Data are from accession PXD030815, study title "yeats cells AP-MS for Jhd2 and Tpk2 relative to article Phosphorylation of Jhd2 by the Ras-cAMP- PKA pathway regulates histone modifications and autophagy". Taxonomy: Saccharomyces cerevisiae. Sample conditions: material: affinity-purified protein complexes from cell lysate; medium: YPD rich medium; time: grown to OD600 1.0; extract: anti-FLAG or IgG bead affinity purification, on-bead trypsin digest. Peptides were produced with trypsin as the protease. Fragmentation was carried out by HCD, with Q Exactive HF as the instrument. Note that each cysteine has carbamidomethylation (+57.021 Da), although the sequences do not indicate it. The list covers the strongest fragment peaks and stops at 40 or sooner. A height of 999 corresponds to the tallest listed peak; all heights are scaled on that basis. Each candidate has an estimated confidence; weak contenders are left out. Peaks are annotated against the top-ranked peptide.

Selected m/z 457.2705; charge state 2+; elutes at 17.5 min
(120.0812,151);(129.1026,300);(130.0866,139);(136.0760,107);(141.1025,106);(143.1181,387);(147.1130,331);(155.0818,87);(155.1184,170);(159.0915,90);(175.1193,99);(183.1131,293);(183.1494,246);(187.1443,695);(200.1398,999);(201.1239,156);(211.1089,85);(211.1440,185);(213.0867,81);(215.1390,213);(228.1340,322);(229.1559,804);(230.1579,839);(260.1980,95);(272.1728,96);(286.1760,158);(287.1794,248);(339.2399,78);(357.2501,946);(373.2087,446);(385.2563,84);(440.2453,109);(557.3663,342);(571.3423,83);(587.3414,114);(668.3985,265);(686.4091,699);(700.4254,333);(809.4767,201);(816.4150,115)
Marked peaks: 129.1026 is y1-H2O | 130.0866 is y1-NH3 | 147.1130 is y1 | 200.1398 is a2 | 211.1089 is b2-NH3 | 228.1340 is b2 | 260.1980 is y2 | 339.2399 is y3-H2O | 357.2501 is y3 | 557.3663 is y5 | 668.3985 is y6-H2O | 686.4091 is y6
Leading candidate: NLESLPLK
Match confidence: 99%
Mods: none; Intensity explained: 41%; Bonds covered: 5 of 7; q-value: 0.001; Source protein: Protein transport protein SEC24 (SEC24, P40482); Protein positions: 739-746; Taxon: Saccharomyces cerevisiae; Observed mass: 912.526 Da